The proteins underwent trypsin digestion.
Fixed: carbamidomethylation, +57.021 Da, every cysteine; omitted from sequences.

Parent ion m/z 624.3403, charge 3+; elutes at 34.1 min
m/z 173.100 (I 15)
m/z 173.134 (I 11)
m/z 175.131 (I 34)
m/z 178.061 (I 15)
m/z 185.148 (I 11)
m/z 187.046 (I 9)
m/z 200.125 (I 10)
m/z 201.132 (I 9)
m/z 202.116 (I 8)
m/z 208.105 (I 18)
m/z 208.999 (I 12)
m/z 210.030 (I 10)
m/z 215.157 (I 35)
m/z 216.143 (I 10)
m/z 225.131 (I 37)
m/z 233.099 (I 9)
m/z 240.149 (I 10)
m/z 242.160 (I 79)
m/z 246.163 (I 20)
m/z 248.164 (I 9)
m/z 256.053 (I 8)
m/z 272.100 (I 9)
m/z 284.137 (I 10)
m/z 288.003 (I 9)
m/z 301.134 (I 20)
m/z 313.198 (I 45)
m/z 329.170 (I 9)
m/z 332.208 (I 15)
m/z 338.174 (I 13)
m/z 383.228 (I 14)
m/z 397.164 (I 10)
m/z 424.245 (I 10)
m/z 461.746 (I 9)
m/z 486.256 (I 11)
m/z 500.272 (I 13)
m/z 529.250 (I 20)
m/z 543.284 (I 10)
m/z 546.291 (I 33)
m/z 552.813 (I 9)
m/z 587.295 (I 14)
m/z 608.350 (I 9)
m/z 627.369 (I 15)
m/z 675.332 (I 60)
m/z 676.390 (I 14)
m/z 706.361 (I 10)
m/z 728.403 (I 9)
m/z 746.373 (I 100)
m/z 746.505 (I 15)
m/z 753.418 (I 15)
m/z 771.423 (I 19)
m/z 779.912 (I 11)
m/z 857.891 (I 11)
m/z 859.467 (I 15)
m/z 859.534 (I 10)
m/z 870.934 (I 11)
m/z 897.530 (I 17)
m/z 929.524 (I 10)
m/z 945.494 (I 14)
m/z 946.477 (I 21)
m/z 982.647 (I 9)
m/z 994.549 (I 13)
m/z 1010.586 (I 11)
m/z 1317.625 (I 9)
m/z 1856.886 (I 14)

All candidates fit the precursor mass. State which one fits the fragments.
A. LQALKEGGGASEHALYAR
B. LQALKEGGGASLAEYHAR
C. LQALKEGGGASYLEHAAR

B.

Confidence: 99%
Annotated peaks:
y2: 246.163
y3: 383.228
y4: 546.291
y5: 675.332
y5++: 338.174
y6: 746.373
y7: 859.467
y8: 946.477
y13: 1317.625
y15++: 779.912
b2: 242.160
b3: 313.198
y4-NH3: 529.250
y5-H2O++: 329.170
y9-H2O++: 500.272
y15-NH3++: 771.423
y17-NH3++: 870.934
b2-NH3: 225.131
b11-H2O: 994.549
internal-SL-CO: 173.134
internal-SL: 201.132
internal-YH: 301.134